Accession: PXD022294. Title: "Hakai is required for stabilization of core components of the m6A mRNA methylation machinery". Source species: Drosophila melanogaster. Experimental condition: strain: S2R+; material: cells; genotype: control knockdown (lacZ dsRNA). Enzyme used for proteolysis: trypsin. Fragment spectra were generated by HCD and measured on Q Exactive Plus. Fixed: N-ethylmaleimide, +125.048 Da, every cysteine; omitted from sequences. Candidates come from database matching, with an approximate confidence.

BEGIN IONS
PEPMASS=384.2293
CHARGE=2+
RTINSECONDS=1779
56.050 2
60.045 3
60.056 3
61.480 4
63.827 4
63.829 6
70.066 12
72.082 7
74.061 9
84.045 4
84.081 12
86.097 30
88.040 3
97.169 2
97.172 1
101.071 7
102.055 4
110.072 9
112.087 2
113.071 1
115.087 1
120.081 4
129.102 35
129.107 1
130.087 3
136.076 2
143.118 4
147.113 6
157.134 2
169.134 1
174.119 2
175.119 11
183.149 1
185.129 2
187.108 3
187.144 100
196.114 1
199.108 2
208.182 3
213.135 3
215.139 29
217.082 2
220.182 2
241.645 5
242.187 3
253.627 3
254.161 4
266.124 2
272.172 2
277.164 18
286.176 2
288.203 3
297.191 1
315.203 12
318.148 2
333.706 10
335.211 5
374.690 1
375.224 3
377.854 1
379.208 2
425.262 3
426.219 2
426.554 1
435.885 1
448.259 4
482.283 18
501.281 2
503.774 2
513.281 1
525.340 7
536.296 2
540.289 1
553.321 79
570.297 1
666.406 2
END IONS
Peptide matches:
1. TLAGHLR - 99%
Modifications: none; Monoisotopic mass: 766.4450 Da; Precursor mass error: -1.2 ppm; Explained intensity: 62%; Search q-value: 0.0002; Precursor neutral mass: 766.444 Da; Residues whose order the peaks leave open: none
Assignments:
74.061,a1
86.097,imm(L/I)
110.072,imm(H)
112.087,imm(R-NH3)
157.134,internal LA-CO
175.119,y1
185.129,internal LA
187.144,a2
215.139,b2
241.645,y4²⁺
266.124,internal AGH
277.164,y5²⁺
286.176,b3
288.203,y2
333.706,y6²⁺
375.224,prec-H2O²⁺
379.208,internal LAGH
425.262,y3
482.283,y4
536.296,y5-NH3
553.321,y5
666.406,y6